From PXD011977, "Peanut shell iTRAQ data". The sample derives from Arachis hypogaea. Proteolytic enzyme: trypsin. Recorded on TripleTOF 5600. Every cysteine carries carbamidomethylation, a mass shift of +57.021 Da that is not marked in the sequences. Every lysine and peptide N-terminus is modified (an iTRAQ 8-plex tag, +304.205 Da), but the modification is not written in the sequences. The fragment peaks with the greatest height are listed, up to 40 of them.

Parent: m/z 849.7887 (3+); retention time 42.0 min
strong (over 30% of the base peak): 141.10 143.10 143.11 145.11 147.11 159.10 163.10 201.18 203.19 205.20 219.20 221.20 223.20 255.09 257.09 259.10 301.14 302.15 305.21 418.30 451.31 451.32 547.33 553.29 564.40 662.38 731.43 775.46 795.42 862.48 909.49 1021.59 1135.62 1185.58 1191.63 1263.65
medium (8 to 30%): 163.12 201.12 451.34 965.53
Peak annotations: 451.32: y(1) +K, 553.29: b(2) +TM[Oxidation], 795.42: b(4) +LE, 1021.59: b(6) +LL, 1135.62: b(7) +N, 731.43: b(4)-CH4SO, 305.21: intact tag
Peptide: TM[Oxidation]LELLNQLDGFEASNK (good, 90%)
Modifications: oxidation on M2 | Molecular formula: C97[13C]14H183N27[15N]2O36S | Precursor error: -2.7 ppm | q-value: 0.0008 | Order not shown by the fragments: T1-M2, L3-E4, Q8-N16